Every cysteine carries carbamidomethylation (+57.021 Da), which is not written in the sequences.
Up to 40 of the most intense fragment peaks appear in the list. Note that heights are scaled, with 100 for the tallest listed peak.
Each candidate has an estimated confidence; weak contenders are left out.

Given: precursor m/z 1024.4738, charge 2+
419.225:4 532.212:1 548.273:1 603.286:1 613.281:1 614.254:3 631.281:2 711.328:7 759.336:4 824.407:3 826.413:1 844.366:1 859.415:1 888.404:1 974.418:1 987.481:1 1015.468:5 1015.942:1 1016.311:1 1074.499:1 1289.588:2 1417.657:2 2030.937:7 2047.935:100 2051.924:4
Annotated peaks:
419.225  y4
548.273  y5 +E
711.328  y6 +Y
824.407  y7 +L
987.481  y8 +Y
1074.499  y9 +S
1289.588  y11 +TN
1417.657  y12 +Q
859.415  y15++ +SNV
532.212  b5
631.281  b6 +V
759.336  b7 +Q
974.418  b9 +TN
613.281  b6-H2O
614.254  b6-NH3
603.286  a6
1015.468  p-H2O++
1015.942  p-NH3++
2047.935  p
Top hit: SWGSNVQTNSYLYEGTNK [0.99]
Modifications: none
Formula: C89H130N24O32
Theoretical neutral mass: 2046.9283 Da
Precursor mass error: +2.3 ppm
Share of listed intensity explained: 90%
Cleavages seen: 10 of 17
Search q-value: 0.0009
From protein: TonB-linked outer membrane protein, SusC/RagA family (SAMN05444388_1266, A0A1M5W982)
Protein positions: 484-501
Termini: one end was not made by the enzyme
Order not shown by the fragments: S1-G3, S4-N5, T8-N9, G15-K18

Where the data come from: Species: Flavobacterium johnsoniae. Conditions of this sample: medium: CYE medium. Digestion enzyme: trypsin. Measured on timsTOF Pro.